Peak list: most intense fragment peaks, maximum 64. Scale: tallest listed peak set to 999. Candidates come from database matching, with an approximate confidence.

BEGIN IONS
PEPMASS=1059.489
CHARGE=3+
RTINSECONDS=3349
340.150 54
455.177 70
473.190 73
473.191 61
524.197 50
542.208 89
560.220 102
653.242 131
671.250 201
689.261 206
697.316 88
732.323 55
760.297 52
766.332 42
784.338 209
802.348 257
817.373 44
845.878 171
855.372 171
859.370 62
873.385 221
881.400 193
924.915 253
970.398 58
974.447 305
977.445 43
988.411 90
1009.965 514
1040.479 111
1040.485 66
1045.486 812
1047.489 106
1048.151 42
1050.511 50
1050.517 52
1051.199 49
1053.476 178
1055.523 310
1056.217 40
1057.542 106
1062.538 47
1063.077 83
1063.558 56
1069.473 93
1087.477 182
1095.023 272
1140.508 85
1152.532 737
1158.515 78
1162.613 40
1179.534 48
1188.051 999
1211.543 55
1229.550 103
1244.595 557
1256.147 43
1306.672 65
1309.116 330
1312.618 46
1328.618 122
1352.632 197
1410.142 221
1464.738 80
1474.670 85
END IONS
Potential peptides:
1. EVEDSELADVAAVSAGNNHEVGSM[Oxidation]IAEAMSK (60%)
2. EVEDSELADVAAVSAGNNHEVGSMIAEAM[Oxidation]SK (35%)
These differ only in where the modification sits.
Peak annotations for the leading candidate: y10 (1040.48); y15^2 (817.37); y16^2 (845.88); y17^2 (881.40); y18^2 (924.92); y19^2 (974.45); y20^2 (1009.97); y21^2 (1045.49); y22^2 (1095.02); y23^2 (1152.53); y24^2 (1188.05); y25^2 (1244.60); y26^2 (1309.12); y27^2 (1352.63); y28^2 (1410.14); y29^2 (1474.67); b4 (473.19); b5 (560.22); b6 (689.26); b7 (802.35); b8 (873.39); b9 (988.41); b10 (1087.48); b11 (1158.52); b12 (1229.55); b13 (1328.62); y24-17^2 (1179.53); b3-18 (340.15); b4-18 (455.18); b5-18 (542.21); b6-18 (671.25); b7-18 (784.34); b8-18 (855.37); b9-18 (970.40); b10-18 (1069.47); b11-18 (1140.51); b12-18 (1211.54); parent-18^3 (1053.48)

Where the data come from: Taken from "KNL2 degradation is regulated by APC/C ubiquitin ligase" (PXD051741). In terms of species, the sample is from Arabidopsis thaliana. Peptides were generated by digestion with trypsin. Tandem mass spectra were obtained on maXis.